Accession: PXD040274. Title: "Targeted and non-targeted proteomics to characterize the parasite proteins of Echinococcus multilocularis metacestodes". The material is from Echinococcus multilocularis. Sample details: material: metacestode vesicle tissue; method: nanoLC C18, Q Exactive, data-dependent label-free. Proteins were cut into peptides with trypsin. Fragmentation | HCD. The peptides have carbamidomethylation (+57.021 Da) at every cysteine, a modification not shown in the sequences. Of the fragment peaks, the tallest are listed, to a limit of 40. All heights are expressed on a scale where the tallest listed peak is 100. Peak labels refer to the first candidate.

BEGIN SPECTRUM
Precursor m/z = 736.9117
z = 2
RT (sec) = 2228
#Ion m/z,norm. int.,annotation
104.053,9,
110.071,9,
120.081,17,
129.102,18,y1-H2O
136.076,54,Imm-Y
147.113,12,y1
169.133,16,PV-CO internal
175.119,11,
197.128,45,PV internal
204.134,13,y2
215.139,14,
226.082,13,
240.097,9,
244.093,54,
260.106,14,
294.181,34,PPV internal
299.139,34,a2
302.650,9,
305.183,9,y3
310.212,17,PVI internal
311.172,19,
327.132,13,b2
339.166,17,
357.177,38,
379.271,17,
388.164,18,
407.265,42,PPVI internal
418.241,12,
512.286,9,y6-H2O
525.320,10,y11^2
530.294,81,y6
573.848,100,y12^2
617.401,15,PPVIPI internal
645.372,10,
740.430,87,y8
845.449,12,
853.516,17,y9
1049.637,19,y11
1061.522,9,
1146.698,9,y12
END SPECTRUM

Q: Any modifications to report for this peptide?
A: Negative.

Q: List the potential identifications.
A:
- YYPPVIPIPGATGK: 0.99